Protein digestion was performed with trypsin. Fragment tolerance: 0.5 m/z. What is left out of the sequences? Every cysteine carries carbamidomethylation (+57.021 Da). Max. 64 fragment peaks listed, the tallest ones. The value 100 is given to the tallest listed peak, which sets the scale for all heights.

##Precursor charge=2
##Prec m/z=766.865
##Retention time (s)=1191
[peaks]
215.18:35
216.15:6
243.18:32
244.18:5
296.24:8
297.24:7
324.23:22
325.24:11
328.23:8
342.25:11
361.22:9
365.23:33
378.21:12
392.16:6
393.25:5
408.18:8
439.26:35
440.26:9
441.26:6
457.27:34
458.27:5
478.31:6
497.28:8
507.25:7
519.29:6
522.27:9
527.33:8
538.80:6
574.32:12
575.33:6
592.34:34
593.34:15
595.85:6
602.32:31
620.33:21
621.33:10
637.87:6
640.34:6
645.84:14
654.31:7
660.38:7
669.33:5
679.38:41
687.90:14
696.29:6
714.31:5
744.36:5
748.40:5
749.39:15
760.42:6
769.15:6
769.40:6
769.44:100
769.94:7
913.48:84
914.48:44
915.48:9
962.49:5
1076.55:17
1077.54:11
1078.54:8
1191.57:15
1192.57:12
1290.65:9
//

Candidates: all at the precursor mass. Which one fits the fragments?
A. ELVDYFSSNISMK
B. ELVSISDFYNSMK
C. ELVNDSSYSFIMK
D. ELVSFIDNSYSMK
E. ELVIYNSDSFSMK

Option A: ELVDYFSSNISMK. Matched b and y ions stand at 15 for A, 8 for B, 9 for C, 7 for D and 11 for E.

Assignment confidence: 0.99
What each peak is: 913.48 [y8] | 914.48 [y8 isotope] | 679.38 [y6] | 215.18 [a2] | 439.26 [b4-H2O] | 592.34 [y5] | 457.27 [b4] | 365.23 [y3] | 243.18 [b2] | 602.32 [b5-H2O] | 324.23 [b3-H2O] | 620.33 [b5] | 1076.55 [y9] | 593.34 [y5 isotope] | 1191.57 [y10] | 749.39 [b6-H2O or y7-NH3] | 645.84 [y11^2+] | 574.32 [y5-H2O] | 1192.57 [y10 isotope] | 1077.54 [y9 isotope] | 342.25 [b3] | 621.33 [b5 isotope] | 440.26 [b4-H2O isotope] | 1290.65 [y11] | 478.31 [y4] | 538.80 [y9^2+] | 458.27 [b4 isotope] | 748.40 [y7-H2O]